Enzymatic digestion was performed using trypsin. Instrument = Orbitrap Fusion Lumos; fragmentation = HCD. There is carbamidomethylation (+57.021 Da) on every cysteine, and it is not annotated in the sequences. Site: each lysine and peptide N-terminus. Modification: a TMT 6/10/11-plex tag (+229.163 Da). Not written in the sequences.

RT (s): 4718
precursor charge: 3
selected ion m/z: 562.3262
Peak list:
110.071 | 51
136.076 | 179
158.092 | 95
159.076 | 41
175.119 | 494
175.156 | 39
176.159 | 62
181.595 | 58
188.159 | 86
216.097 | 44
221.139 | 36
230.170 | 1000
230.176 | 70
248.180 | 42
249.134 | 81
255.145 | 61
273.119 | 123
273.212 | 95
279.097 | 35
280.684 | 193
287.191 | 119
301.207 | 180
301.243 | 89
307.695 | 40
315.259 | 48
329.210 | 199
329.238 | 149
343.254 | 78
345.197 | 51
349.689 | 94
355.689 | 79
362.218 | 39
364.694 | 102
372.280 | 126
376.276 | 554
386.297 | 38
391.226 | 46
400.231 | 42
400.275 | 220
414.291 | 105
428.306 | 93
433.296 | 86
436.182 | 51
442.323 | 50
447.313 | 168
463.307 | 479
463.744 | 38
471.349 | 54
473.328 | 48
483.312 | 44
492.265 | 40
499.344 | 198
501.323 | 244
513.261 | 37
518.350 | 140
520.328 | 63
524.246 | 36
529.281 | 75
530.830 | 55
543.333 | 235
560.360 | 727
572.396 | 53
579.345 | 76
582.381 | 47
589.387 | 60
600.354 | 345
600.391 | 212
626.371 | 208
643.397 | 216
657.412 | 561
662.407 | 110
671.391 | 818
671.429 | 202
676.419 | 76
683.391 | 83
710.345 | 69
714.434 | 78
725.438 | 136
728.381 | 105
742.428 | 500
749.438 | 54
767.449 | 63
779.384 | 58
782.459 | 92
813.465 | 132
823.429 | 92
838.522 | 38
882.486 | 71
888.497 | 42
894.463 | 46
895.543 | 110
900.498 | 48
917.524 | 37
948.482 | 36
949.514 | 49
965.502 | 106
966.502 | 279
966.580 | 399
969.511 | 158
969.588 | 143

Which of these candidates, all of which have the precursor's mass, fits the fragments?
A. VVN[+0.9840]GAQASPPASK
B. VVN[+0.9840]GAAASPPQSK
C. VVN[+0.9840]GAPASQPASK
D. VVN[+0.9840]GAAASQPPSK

Result: D, VVN[+0.9840]GAAASQPPSK.

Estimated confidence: 99%
Ions assigned: 230.170: cleaved tag, 671.391: b5, 560.360: y3, 657.412: y4, 376.276: y1, 742.428: b6, 463.307: y2, 600.354: b4, 543.333: b3, 643.397: a5, 329.210: y4^2, 280.684: y3^2, 329.238: b1, 813.465: b7, 428.306: b2, 301.243: a1, 714.434: a6, 882.486: b8-18, 900.498: b8